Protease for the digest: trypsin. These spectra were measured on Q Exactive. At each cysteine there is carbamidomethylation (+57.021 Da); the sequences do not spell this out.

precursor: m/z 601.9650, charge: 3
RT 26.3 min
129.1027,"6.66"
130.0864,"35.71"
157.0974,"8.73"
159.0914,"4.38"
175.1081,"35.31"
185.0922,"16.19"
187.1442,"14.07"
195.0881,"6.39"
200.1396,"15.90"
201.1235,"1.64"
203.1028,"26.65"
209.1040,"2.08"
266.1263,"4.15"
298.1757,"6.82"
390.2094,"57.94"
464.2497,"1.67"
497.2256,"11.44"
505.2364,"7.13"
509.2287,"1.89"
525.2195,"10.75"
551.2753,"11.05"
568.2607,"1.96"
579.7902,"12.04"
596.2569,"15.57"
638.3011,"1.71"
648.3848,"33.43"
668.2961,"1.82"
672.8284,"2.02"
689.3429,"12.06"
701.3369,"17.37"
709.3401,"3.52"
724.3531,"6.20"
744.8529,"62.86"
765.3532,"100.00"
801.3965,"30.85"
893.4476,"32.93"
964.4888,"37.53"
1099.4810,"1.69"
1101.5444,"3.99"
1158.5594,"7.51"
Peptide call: TTISGWGHAKPYDAGSR
Confidence: firm, 99%
Modifications: none
Elemental formula: C79H118N24O25
Theoretical neutral mass: 1802.8700 Da
Matched intensity: 75%
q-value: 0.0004
Measured neutral mass: 1802.873 Da
Peak annotations: 390.2094 [y4], 505.2364 [y5], 668.2961 [y6], 765.3532 [y7], 893.4476 [y8], 964.4888 [y9], 1101.5444 [y10], 551.2753 [y10++], 1158.5594 [y11], 579.7902 [y11++], 672.8284 [y12++], 701.3369 [y13++], 744.8529 [y14++], 801.3965 [y15++], 203.1028 [b2], 185.0922 [b2-H2O], 298.1757 [b3-H2O], 175.1081 [a2], 195.0881 [int(GH)], 200.1396 [int(AK)], 201.1235 [int(IS)], 209.1040 [int(HA)], 266.1263 [int(GHA)], 159.0914 [imm. W]